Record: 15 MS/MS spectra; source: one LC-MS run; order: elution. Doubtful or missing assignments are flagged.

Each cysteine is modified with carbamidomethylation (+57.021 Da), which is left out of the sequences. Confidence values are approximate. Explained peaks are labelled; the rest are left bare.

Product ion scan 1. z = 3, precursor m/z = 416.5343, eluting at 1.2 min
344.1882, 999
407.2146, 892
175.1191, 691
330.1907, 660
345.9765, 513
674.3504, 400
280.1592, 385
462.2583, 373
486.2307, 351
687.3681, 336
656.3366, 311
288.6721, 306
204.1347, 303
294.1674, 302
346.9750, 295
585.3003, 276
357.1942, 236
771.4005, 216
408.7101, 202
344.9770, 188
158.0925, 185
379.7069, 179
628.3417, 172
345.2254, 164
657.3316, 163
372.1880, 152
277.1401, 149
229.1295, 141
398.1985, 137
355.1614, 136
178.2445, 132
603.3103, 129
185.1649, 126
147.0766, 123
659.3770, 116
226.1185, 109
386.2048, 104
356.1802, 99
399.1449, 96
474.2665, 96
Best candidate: not identified
A peptide near this m/z would explain some peaks: RAEEVAR, charge 2, m/z 415.73; its peaks: y1 175.1191, y3 345.2254, y4 474.2665, b4 486.2307, b5 585.3003, y5 603.3103, b6 656.3366, y6 674.3504

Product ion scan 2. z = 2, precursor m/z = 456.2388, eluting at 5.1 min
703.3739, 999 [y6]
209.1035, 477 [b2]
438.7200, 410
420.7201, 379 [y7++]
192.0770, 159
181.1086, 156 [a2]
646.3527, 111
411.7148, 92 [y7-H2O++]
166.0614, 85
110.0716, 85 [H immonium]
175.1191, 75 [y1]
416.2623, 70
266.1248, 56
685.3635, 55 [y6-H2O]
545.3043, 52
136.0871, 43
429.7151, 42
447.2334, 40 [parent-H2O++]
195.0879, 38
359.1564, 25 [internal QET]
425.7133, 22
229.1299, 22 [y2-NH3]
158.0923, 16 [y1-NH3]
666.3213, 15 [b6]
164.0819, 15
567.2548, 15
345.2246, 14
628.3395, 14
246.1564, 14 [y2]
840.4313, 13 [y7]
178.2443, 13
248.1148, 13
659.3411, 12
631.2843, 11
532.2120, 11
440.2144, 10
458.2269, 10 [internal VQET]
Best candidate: AHVQETAR
Estimated confidence: 60%

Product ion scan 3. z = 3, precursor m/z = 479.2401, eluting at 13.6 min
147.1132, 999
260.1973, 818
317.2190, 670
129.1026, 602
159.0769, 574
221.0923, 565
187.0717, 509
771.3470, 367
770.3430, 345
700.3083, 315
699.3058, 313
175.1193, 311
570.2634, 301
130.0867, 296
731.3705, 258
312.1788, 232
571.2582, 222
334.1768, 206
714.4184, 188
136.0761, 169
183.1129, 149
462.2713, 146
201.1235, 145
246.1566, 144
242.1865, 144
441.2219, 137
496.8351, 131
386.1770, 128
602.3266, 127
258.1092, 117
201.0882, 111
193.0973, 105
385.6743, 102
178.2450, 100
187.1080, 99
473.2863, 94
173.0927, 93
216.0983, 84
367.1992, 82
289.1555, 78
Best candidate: unknown

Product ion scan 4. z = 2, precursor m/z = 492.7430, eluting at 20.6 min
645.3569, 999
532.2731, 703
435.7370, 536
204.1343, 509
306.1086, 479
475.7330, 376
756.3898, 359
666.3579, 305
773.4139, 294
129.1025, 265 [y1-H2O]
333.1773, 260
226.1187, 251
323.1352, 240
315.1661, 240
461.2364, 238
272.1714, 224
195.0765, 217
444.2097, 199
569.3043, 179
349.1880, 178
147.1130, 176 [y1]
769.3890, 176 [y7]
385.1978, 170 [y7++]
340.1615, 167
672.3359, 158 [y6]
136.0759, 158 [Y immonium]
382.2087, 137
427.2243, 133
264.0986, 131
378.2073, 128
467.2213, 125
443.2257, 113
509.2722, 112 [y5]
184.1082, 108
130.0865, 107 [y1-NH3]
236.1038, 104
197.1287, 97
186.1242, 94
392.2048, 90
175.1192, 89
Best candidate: GGTPYAYGAK
Estimated confidence: 85%
Modified residues: none

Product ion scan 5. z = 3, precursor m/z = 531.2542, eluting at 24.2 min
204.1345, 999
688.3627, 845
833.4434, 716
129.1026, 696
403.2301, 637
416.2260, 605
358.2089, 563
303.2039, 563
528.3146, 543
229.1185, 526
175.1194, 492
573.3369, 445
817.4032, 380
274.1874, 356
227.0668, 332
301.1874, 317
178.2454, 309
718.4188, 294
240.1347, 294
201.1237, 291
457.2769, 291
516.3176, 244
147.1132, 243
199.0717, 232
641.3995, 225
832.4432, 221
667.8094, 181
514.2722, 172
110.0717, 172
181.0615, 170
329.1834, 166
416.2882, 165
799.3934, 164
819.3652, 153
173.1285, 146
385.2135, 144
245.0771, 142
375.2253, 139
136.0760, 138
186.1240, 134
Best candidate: unidentified
A peptide near this m/z would explain some peaks: EDEDGIEVR, charge 2, m/z 531.24; its peaks: y1 175.1194, b2 245.0771, y2 274.1874, y3 403.2301, y4 516.3176, y5 573.3369, y6 688.3627, y7 817.4032

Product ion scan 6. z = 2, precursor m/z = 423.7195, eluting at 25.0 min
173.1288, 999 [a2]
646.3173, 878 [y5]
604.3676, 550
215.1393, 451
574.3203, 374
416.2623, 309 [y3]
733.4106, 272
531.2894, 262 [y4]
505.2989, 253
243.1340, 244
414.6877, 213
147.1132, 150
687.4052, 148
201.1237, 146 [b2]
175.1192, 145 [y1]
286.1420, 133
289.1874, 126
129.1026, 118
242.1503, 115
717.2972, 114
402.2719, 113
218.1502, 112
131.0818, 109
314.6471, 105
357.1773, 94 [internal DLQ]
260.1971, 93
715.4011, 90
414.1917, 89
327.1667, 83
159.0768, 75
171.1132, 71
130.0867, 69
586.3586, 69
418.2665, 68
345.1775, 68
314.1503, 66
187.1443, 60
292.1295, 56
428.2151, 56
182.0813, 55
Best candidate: SLDDLQR
Estimated confidence: 70%
Probably mixed in: GTLGDIAAK, charge 2, m/z 423.24; its peaks: y1 147.1132, b2 159.0768, y2 218.1502, y3 289.1874, y4 402.2719, y6 574.3203, y7 687.4052

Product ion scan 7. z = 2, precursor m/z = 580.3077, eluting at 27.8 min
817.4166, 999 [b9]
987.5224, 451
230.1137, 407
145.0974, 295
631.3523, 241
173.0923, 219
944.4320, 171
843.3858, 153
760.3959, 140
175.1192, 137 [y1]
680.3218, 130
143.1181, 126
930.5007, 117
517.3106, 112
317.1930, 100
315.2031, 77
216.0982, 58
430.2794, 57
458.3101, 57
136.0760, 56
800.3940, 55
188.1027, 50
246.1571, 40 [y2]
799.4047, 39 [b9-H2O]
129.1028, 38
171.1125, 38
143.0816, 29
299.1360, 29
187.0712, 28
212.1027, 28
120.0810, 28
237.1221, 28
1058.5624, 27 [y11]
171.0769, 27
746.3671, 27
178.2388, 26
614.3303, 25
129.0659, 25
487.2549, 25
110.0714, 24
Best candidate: TGSQVLSGSPAR
Estimated confidence: 40%

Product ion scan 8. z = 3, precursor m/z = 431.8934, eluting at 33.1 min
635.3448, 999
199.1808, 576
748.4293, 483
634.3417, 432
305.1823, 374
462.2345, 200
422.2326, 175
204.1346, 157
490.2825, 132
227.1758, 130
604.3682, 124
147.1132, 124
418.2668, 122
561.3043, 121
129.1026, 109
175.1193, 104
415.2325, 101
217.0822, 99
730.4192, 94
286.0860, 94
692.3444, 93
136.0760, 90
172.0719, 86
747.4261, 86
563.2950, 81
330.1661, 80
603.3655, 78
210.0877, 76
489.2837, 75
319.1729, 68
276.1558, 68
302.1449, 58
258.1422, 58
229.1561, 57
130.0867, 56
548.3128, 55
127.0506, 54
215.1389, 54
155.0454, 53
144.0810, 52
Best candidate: no peptide assigned

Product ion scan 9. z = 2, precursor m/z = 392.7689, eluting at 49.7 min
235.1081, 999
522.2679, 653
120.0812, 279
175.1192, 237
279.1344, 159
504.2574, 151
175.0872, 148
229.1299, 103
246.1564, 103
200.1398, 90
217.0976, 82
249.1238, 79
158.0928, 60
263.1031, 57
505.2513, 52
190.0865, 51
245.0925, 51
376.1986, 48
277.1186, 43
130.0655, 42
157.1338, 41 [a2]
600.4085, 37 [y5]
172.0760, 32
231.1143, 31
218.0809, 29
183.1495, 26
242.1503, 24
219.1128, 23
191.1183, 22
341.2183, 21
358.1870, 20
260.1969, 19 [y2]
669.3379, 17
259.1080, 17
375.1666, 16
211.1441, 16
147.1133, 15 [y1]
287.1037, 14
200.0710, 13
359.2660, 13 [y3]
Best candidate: ALLQVLK
Estimated confidence: 60%

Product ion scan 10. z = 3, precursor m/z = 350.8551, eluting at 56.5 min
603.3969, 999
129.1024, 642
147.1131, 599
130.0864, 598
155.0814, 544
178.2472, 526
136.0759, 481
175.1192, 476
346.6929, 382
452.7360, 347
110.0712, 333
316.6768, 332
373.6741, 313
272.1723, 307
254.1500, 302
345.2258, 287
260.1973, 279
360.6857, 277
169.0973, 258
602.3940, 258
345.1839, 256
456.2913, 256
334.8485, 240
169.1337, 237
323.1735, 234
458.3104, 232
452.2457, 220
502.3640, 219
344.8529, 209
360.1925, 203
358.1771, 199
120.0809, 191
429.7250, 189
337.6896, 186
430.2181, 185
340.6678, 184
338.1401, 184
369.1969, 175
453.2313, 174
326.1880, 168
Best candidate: none found

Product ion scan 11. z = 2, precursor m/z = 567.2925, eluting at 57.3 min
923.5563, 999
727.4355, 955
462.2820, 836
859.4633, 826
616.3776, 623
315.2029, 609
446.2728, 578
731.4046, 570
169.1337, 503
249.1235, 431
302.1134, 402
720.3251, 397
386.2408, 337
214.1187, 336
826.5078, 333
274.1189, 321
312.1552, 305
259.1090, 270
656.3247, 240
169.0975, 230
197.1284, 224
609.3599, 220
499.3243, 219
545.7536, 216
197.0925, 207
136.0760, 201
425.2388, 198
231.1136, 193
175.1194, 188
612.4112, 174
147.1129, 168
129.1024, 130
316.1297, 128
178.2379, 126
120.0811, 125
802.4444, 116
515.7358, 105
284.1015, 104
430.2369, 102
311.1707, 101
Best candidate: unassigned
A peptide near this m/z would explain some peaks: EFGADGIGLTR, charge 2, m/z 568.29; its peaks: y1 175.1194, y4 446.2728, y6 616.3776, y7 731.4046, y8 802.4444, y9 859.4633

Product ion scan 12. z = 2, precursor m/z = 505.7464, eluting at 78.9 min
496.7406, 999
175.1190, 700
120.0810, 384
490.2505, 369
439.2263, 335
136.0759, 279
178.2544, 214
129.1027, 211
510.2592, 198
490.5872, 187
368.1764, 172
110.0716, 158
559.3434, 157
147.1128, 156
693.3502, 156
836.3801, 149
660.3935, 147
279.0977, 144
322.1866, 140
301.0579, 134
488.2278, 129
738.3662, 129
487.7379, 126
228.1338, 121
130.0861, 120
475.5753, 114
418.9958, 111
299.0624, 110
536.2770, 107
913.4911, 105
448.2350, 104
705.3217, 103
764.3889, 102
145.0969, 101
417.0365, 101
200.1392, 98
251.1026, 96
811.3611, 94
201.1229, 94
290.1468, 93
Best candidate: no reliable match

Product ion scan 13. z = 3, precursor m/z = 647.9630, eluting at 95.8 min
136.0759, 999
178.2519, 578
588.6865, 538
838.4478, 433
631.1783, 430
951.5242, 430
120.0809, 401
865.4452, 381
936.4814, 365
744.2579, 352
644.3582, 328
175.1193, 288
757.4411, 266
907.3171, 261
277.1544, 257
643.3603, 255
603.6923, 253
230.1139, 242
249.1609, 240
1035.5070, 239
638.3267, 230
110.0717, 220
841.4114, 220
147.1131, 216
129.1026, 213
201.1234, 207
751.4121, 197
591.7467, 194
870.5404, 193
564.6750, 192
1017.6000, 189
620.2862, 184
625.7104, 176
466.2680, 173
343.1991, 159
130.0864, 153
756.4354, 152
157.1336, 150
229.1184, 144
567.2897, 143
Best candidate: unknown

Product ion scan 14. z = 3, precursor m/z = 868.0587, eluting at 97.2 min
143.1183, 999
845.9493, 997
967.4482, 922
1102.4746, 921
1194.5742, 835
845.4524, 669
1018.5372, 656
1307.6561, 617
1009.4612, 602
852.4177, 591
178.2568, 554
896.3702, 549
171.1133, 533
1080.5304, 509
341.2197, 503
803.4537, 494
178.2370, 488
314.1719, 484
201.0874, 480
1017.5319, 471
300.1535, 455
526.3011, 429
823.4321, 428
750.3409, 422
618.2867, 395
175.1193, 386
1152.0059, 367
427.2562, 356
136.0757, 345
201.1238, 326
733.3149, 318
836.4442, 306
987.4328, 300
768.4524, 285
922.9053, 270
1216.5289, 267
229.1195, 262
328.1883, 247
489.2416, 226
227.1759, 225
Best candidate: unassigned

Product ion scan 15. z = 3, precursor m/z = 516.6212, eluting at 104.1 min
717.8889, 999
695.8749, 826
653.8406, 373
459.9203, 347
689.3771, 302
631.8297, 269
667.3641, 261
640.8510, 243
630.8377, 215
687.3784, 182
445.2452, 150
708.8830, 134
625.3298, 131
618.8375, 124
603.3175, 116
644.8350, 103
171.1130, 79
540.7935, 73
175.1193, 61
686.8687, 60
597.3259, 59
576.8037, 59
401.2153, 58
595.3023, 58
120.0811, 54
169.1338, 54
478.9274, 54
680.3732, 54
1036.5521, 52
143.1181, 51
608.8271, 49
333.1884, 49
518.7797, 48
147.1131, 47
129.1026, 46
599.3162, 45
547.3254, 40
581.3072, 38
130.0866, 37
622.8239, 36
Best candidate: not identified

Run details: Source species: Moorella thermoacetica ATCC 39073. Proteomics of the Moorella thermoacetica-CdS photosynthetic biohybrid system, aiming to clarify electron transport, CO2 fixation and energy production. Sample details: strain: ATCC 39073. The proteins were cleaved with trypsin. Fragment spectra were generated by HCD and measured on Orbitrap Fusion Lumos.